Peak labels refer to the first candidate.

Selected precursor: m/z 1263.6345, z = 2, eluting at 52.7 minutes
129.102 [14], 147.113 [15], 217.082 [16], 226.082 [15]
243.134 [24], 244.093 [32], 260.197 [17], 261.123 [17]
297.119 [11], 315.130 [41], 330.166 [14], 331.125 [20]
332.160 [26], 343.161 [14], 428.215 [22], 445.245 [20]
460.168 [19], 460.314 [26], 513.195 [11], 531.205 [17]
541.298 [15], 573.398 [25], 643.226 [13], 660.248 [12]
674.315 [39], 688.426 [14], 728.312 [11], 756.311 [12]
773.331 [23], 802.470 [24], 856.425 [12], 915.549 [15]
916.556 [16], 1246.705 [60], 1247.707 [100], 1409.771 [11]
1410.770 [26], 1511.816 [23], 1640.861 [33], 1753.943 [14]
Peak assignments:
y11+ isotope	1247.71
y11+	1246.71
internal NEA	315.13
internal PYALND	674.32
internal PYA	332.16
y4+	460.31
y12+ isotope	1410.77
y5+	573.40
b2+	243.13
y7+	802.47
b7+	773.33
internal NEAI	428.22
internal PYAL	445.25
internal SEN	331.13
internal ESEN	460.17
y2+	260.20
y8+ isotope	916.56
y8+	915.55
y1+	147.11
y6+	688.43
b3+	330.17
y1-H2O+	129.10
internal LND	343.16
b7-NH3+	756.31
y12+	1409.77
internal NEA-H2O	297.12
Likeliest peptide: IESENEAIETYPYALNDISILK picked at isotope +1 (confidence 75%) or IESEDEAIETYPYALNDISILK (confidence 15%)
Another sequence also explains some of the peaks.
Precursor neutral mass: 2525.254 Da (M+1 peak)

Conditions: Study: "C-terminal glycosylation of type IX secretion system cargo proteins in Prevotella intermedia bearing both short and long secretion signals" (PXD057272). Taxonomy: Prevotella intermedia ATCC 25611 = DSM 20706. Conditions of this sample: strain: ATCC 25611; medium: brain-heart infusion and tryptic soy broth with hemin, vitamin K and cysteine; time: 24 h growth. Peptides were produced with trypsin as the protease. The data come from Orbitrap Fusion Lumos.